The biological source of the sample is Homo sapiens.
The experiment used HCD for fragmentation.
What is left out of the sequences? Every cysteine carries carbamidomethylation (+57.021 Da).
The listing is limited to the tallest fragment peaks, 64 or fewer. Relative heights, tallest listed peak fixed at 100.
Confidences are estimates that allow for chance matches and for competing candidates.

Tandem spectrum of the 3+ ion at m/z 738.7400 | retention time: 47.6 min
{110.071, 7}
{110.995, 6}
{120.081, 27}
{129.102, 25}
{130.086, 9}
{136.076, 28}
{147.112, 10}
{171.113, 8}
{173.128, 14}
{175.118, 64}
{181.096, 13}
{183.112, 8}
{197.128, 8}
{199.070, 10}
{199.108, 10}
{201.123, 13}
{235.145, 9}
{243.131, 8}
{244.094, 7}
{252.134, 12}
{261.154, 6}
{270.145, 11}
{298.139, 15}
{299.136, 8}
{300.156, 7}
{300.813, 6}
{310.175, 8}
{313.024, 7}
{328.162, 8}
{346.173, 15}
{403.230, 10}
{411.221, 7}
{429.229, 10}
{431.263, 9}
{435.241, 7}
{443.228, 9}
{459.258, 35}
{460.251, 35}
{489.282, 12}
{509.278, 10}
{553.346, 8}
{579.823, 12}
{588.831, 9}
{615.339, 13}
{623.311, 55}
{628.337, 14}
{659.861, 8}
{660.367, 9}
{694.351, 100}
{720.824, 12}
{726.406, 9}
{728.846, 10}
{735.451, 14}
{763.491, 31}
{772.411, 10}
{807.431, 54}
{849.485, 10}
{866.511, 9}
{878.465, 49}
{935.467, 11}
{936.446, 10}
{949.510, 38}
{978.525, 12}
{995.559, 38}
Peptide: [Carbamyl]-NVLRIINEPTAAAIAYGLDR as its M+1 isotope
Probability correct: 0.90
Molecular formula: C97H161N29O30
Monoisotopic mass: 2212.1964 Da
Share of listed intensity explained: 59%
Backbone bonds with an ion: 11 of 19
Neutral mass: 2213.198 Da (M+1 peak)
Peak annotations:
m/z 136.08: imm. Y
m/z 171.11: internal-GL
m/z 175.12: y1
m/z 181.10: internal-PT-H2O
m/z 199.11: internal-PT
m/z 252.13: internal-PTA-H2O
m/z 270.15: internal-PTA
m/z 403.23: y3
m/z 443.23: y4-NH3
m/z 460.25: y4
m/z 489.28: b8-H2O++
m/z 509.28: b4-NH3
m/z 588.83: b10-NH3++
m/z 615.34: y17+++
m/z 623.31: y5
m/z 659.86: b12-NH3++
m/z 660.37: b12-NH3++ M+1
m/z 694.35: y6
m/z 735.45: b6-NH3
m/z 807.43: y7
m/z 849.49: b7-NH3
m/z 866.51: b7
m/z 878.47: y8
m/z 949.51: y9
m/z 978.53: b8-NH3
m/z 995.56: b8